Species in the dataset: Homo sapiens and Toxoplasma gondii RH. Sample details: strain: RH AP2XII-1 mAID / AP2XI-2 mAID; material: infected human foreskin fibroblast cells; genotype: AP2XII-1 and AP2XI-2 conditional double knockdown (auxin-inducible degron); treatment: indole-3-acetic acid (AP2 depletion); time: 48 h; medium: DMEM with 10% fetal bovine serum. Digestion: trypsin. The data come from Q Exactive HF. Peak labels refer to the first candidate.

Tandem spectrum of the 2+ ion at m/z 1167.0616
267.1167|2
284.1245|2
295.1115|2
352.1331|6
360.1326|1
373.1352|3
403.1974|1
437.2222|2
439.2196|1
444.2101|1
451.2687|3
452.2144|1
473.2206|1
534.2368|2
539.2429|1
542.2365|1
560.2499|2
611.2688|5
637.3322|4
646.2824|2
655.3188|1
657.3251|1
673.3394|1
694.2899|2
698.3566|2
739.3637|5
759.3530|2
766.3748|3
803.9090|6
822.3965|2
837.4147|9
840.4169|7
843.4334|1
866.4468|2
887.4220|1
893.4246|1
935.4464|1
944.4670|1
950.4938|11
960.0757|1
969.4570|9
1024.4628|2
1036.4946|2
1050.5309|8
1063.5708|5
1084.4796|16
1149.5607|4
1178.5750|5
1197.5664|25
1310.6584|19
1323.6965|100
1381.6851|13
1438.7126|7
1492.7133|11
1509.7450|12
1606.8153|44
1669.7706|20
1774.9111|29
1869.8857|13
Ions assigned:
y3 +YLR	451.2687
y5 +AD	637.3322
y6 +E	766.3748
y7 +A	837.4147
y8 +L	950.4938
y9 +L	1063.5708
y11 +PY	1323.6965
y12 +D	1438.7126
y13 +A	1509.7450
y14 +P	1606.8153
y14^2	803.9090
y16 +PA	1774.9111
b4	373.1352
y13-NH3	1492.7133
internal PAD	284.1245
internal PAPAD	452.2144
internal PADPYL	657.3251
Call: DAEGVSPAPADPYLLAEADYLR
ID confidence: good, 90%
Modified residues: none; Chemical formula: C104H157N25O36; Precursor error: -5.9 ppm; Bonds covered: 12 of 21; Species: Toxoplasma gondii; Observed mass: 2332.109 Da